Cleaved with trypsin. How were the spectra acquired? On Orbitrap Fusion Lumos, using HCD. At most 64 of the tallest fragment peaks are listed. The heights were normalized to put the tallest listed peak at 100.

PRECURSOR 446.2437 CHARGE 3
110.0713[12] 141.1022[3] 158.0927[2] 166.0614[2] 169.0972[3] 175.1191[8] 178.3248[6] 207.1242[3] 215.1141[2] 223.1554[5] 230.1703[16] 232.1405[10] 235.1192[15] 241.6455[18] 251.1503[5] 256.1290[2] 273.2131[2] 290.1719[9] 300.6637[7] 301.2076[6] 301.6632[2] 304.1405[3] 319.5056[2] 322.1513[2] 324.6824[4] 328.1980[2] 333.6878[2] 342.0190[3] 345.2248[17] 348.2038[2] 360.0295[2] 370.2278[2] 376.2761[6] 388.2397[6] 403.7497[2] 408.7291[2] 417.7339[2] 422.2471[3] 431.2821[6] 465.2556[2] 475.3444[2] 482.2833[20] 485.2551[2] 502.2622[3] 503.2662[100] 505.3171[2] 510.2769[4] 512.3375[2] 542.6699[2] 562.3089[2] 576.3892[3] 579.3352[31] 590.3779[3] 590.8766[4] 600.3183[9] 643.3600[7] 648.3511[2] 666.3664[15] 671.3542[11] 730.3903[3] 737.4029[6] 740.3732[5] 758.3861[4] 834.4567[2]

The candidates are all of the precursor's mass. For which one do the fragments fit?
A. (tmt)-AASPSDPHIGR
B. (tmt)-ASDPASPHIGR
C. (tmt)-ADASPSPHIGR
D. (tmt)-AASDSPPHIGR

Option: B; peptide: (tmt)-ASDPASPHIGR. Ion matches (b and y): 10 for A, 18 for B, 12 for C and 9 for D.

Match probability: 99%
Interpreted peaks:
mz,ion
110.0713,immonium H
141.1022,int PA-CO
158.0927,y1-NH3
169.0972,int PA
175.1191,y1
207.1242,int PH-CO
215.1141,y2-NH3
223.1554,int HI-CO
230.1703,whole tag
232.1405,y2
235.1192,int PH
241.6455,y4²⁺
251.1503,int HI
256.1290,int PAS
273.2131,a1
290.1719,y5²⁺
301.2076,b1
304.1405,int SPH-H2O
322.1513,int SPH
324.6824,y6-H2O²⁺
328.1980,y3-NH3
333.6878,y6²⁺
345.2248,y3
348.2038,int PHI
370.2278,b2-H2O
388.2397,b2
408.7291,y8-H2O²⁺
417.7339,y8²⁺
465.2556,y4-NH3
482.2833,y4
485.2551,b3-H2O
503.2662,b3
562.3089,y5-NH3
579.3352,y5
600.3183,b4
643.3600,a5
648.3511,y6-H2O
666.3664,y6
671.3542,b5
730.3903,a6
737.4029,y7
740.3732,b6-H2O
758.3861,b6
834.4567,y8